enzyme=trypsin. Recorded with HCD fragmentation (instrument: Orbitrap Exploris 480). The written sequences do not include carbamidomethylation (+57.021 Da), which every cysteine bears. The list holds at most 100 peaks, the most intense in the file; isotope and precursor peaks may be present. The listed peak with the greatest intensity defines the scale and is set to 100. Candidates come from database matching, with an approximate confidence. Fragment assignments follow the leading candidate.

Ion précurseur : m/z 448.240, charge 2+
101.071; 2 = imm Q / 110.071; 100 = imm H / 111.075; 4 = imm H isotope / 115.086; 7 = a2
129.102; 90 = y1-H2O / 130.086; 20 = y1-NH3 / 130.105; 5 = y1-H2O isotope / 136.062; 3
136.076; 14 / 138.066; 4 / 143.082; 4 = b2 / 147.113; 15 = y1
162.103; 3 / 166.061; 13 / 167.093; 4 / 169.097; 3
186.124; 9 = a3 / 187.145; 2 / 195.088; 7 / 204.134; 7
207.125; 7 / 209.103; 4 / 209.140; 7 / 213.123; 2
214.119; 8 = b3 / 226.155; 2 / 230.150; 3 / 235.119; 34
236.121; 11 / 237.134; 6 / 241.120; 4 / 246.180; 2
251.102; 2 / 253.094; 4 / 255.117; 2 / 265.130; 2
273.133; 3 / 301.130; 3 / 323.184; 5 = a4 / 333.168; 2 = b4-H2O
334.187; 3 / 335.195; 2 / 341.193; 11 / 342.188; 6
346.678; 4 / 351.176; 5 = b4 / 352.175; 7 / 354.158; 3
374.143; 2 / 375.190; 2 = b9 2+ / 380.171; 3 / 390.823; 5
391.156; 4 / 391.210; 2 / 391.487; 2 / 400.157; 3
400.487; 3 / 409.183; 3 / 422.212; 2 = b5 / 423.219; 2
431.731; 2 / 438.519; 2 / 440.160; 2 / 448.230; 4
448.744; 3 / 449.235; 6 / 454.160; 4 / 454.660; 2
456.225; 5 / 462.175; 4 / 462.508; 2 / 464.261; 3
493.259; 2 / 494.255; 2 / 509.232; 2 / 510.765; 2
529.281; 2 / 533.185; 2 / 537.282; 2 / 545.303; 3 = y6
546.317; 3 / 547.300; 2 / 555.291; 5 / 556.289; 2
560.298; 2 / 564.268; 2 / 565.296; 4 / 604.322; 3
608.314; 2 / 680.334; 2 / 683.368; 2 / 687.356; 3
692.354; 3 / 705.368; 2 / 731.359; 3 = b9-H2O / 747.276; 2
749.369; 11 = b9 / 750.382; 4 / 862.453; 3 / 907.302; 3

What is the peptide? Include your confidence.
AAAHAAAGQK
Est. probability: 90%
Could also be: AAAHAAAQGK, 5%

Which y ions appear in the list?
y1 and y6.

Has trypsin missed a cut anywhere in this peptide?
The peptide contains none.

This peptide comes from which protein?
Uncharacterized protein (Rmet_4400, Q1LF11), residues 77 to 86.